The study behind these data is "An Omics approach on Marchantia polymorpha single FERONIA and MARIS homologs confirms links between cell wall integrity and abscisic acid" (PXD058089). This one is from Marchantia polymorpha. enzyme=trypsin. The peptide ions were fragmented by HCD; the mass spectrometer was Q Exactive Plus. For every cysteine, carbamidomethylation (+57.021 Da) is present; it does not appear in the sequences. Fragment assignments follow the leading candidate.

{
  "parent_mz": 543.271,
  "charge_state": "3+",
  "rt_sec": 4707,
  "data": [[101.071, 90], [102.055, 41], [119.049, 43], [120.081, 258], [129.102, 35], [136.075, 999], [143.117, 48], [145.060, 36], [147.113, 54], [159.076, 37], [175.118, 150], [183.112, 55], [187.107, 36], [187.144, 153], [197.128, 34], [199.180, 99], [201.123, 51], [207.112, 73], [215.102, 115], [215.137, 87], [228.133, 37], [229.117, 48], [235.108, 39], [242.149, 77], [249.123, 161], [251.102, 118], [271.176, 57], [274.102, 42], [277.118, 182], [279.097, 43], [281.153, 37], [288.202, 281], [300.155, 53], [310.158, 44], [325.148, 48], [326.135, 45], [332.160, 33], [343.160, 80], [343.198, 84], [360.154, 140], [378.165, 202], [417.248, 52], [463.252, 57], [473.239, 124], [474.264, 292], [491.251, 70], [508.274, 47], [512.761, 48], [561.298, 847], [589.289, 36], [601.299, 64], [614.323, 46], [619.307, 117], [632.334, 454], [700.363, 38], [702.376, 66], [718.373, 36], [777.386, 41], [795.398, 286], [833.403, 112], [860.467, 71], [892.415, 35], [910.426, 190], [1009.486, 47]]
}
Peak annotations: 175.118: y1 +R, 288.202: y2 +L, 417.248: y3 +E, 474.264: y4 +G, 561.298: y5 +S, 281.153: y5++, 632.334: y6 +A, 795.398: y7 +Y, 910.426: y8 +D, 1009.486: y9 +V, 277.118: b2 +FE, 378.165: b3 +T, 491.251: b4 +I, 619.307: b5 +Q, 718.373: b6 +V, 833.403: b7 +D, 271.176: y2-NH3, 614.323: y6-H2O, 777.386: y7-H2O, 892.415: y8-H2O, 360.154: b3-H2O, 473.239: b4-H2O, 601.299: b5-H2O, 700.363: b6-H2O, 249.123: a2, 463.252: a4, 145.060: int SG, 159.076: int AS, 187.107: int VD-CO, 187.144: int TI-CO, 197.128: int TI-H2O, 207.112: int YA-CO, 215.102: int VD, 215.137: int TI, 228.133: int QV, 235.108: int YA, 242.149: int IQ, 251.102: int DY-CO, 274.102: int SGE, 279.097: int DY, 300.155: int GEL, 343.160: int QVD, 343.198: int TIQ, 101.071: Imm-Q, 102.055: Imm-E, 120.081: Imm-F, 136.075: Imm-Y
Peptide: FETIQVDYASGELR [0.99]
Mods: none | Molecular formula: C72H110N18O25 | Theoretical neutral mass: 1626.7890 Da | Matched intensity: 88% | Cleavages seen: 12 of 13 | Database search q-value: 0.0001